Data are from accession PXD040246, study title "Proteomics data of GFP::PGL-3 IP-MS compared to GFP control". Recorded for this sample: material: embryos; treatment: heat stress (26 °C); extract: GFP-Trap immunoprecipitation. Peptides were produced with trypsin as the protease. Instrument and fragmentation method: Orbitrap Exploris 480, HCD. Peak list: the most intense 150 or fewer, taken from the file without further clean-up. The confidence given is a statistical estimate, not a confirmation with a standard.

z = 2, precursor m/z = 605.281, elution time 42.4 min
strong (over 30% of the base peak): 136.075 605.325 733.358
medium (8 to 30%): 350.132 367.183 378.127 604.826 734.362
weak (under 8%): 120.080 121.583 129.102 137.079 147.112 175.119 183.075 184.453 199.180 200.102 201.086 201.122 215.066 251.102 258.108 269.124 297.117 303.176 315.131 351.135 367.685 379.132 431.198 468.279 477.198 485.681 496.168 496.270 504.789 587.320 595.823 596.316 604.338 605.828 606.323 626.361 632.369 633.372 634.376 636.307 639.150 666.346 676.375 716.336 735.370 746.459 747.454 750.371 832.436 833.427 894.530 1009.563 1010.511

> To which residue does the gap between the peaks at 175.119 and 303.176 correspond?
Between the peaks lies a gap of 128.057, matching glutamine (Q), for which the residue mass is 128.059.

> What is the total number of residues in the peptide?
Length: 10 residues.

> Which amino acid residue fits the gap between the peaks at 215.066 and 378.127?
The peaks are 163.061 apart, matching tyrosine (Y) with residue mass 163.063.

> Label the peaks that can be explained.
* 175.119 = y1+
* 303.176 = y2+
* 636.307 = y5+
* 733.358 = y6+
* 367.183 = y6++
* 832.436 = y7+
* 215.066 = b2+
* 378.127 = b3+
* 477.198 = b4+
* 716.336 = y6-NH3+
* 350.132 = a3+
* 258.108 = internal EQ
* 120.080 = immonium F
* 136.075 = immonium Y
* 137.079 = immonium Y isotope
* 351.135 = a3+ isotope
* 367.685 = y6++ isotope
* 379.132 = b3+ isotope
* 734.362 = y6+ isotope
* 735.370 = y6+ 2nd isotope

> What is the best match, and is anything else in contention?
(ac)-GDYVPGFEQR [99%]

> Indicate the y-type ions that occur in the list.
y1, y2, y5, y6 and y7.

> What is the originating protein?
Microfibrillar-associated protein 1 (mfap-1, Q93712), residues 2 to 11.

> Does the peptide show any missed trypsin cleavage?
No missed cleavages.